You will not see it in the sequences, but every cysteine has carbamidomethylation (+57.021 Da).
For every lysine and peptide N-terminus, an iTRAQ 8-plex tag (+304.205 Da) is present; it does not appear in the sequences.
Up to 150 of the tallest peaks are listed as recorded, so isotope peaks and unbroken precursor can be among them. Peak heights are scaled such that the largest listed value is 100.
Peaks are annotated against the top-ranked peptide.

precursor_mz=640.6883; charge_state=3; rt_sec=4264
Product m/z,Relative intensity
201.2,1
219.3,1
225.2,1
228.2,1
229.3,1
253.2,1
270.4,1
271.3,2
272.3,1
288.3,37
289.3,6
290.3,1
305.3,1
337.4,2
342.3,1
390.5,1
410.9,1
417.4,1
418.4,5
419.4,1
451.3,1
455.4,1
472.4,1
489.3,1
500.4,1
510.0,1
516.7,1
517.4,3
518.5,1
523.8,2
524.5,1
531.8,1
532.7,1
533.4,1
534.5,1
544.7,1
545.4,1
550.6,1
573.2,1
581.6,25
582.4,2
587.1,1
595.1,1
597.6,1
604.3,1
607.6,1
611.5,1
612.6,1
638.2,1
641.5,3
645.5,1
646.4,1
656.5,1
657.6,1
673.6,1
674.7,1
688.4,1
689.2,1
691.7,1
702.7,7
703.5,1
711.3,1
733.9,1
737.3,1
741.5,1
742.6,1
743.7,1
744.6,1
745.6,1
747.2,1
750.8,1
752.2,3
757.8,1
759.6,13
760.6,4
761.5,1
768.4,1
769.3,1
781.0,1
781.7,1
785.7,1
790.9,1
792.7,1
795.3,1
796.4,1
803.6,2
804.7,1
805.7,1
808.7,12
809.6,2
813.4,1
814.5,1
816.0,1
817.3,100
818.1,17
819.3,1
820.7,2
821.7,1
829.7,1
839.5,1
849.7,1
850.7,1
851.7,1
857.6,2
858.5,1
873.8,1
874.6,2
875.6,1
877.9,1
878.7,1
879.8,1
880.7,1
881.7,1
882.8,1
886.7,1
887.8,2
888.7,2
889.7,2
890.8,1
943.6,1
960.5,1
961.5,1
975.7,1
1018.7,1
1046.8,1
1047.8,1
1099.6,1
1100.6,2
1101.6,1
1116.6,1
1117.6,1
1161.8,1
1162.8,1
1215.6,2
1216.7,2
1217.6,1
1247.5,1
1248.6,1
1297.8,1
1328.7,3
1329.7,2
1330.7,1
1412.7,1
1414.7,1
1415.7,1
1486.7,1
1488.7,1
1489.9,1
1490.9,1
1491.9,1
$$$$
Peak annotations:
271.3: y2-NH3
288.3: y2
418.4: b1
419.4: b1 isotope
523.8: b6^2+
581.6: b7^2+
752.2: y12^2+
759.6: y6 or b10^2+
808.7: b11-NH3^2+
817.3: b11^2+
857.6: y7-NH3
858.5: y7-NH3 isotope
ID: LVRFPEDLENDIR (high, 99%)
Mods: only the fixed ones; Theoretical neutral mass: 1919.0419 Da; Matched intensity: 59%; Precursor neutral mass: 1919.043 Da; Order not fixed by the main ion series: V2-E6, L8-D11, I12-R13

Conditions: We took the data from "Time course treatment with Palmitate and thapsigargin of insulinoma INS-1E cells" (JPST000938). The origin of the sample is Rattus rattus. Sample details: material: INS-1E insulinoma cells; strain: INS-1E. The proteins had been digested by trypsin. Run on LTQ Orbitrap Velos, fragmented with CID. Fragment masses are of low resolution, good to about 0.5 m/z.